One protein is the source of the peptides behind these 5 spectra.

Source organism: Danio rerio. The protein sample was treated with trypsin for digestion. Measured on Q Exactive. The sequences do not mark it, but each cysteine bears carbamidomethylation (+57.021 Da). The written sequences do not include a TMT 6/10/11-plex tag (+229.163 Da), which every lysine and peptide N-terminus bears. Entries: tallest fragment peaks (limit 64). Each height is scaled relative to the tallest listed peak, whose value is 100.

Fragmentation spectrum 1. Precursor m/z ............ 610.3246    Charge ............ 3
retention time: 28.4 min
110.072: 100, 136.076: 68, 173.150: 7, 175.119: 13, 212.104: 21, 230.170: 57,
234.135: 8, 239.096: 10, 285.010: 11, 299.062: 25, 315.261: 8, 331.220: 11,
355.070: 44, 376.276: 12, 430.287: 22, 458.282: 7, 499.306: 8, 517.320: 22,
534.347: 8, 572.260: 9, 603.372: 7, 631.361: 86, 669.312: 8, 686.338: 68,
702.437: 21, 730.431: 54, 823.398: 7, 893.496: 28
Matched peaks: 110.072 (imm H); 136.076 (imm Y); 175.119 (y1); 212.104 (PN internal); 230.170 (cleaved tag); 331.220 (b1); 430.287 (b2); 499.306 (b3-H2O); 517.320 (b3); 572.260 (y4-NH3); 603.372 (a4); 631.361 (b4); 669.312 (y5-NH3); 686.338 (y5); 702.437 (a5); 730.431 (b5); 823.398 (y6); 893.496 (b6)
Matches:
1. TVSNVYIHPNWNR	99%

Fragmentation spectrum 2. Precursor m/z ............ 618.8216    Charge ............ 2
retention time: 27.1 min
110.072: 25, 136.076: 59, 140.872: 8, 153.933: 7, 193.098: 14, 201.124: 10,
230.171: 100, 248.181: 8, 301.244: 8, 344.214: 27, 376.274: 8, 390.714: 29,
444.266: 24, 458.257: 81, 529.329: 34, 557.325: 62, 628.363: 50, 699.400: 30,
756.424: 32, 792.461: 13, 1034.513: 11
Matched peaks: 136.076 (imm Y); 230.171 (cleaved tag); 344.214 (b1); 458.257 (b2); 529.329 (a3); 557.325 (b3); 628.363 (b4); 699.400 (b5); 756.424 (b6); 1034.513 (b8)
Matches:
1. NNVAAGYDIA	99%

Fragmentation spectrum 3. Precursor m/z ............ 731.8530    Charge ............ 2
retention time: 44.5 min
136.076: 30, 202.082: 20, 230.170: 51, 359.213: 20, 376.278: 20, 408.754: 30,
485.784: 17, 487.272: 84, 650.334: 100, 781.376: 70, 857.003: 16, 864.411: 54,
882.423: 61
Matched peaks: 136.076 (imm Y); 202.082 (SN internal); 230.170 (cleaved tag); 359.213 (b1); 487.272 (b2); 650.334 (b3); 781.376 (b4); 864.411 (b5-H2O); 882.423 (b5)
Matches:
1. EQYMTVSNVY	99%

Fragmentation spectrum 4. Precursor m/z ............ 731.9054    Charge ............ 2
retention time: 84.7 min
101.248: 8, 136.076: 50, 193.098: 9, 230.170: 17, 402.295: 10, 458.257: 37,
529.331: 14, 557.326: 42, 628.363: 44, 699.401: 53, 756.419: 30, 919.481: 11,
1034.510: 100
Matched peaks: 136.076 (imm Y); 230.170 (cleaved tag); 458.257 (b2); 529.331 (a3); 557.326 (b3); 628.363 (b4); 699.401 (b5); 756.419 (b6); 919.481 (b7); 1034.510 (b8)
Matches:
1. NNVAAGYDIALL	99%

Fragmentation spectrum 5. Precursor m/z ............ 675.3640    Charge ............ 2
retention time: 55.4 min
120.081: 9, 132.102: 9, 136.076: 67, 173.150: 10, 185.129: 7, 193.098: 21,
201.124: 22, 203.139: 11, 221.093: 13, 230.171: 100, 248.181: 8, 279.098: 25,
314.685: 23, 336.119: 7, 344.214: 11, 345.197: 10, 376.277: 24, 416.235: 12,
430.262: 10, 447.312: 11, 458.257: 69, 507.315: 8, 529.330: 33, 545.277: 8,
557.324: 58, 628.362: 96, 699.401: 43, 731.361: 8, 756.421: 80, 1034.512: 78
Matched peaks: 132.102 (y1); 136.076 (imm Y); 185.129 (y2-H2O); 193.098 (GY-CO internal); 203.139 (y2); 221.093 (GY internal); 230.171 (cleaved tag); 279.098 (YD internal); 336.119 (GYD internal); 344.214 (b1); 430.262 (a2); 458.257 (b2); 529.330 (a3); 557.324 (b3); 628.362 (b4); 699.401 (b5); 756.421 (b6); 1034.512 (b8)
Matches:
1. NNVAAGYDIAL	99%

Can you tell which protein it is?
pancreatic elastase (cela1.6, Q6AZC0).

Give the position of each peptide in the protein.
EQYMTVSNVY (98-107), TVSNVYIHPNWNR (102-114), NNVAAGYDIA (115-124), NNVAAGYDIAL (115-125), NNVAAGYDIALL (115-126).

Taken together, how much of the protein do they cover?
The covered part amounts to 29 of 266 residues (11%).